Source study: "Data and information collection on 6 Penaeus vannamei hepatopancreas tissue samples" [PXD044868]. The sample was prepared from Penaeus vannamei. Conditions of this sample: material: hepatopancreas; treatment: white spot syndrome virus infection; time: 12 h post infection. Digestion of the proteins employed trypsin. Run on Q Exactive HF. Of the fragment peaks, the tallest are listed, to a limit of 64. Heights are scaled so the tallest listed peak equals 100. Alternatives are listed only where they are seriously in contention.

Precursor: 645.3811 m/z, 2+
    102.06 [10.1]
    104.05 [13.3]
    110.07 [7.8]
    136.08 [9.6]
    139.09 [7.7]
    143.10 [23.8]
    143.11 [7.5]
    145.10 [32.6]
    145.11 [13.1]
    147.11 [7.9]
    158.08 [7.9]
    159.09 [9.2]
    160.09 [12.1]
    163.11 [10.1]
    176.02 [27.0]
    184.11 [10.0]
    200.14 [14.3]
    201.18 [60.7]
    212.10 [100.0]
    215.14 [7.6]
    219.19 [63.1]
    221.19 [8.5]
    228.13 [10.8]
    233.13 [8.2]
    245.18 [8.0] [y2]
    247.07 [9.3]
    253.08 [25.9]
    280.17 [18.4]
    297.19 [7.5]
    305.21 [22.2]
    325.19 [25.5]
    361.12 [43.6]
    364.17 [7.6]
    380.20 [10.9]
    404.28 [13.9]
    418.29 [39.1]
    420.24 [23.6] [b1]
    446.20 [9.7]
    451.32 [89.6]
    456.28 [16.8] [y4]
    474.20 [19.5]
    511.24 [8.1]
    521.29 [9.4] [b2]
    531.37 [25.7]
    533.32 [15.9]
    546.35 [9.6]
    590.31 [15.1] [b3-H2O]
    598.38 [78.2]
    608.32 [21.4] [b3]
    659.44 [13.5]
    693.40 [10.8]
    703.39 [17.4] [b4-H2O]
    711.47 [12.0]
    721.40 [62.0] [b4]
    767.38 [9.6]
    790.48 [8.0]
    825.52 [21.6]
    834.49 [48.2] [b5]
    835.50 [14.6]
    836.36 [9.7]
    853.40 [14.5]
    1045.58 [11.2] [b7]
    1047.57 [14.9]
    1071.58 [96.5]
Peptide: (itraq8)-DTSLIPNIL
Estimated probability: 0.99
Molecular formula: C51[13C]7H100N13[15N]O18 | Monoisotopic mass: 1288.7545 Da | Bond coverage: 6 of 8 | Source protein: Putative dolichyldiphosphatase 1-like (C7M84_014982, A0A423SRV6) | Taxon: Penaeus vannamei | Neutral mass: 1288.748 Da | Specificity: one end was not made by the enzyme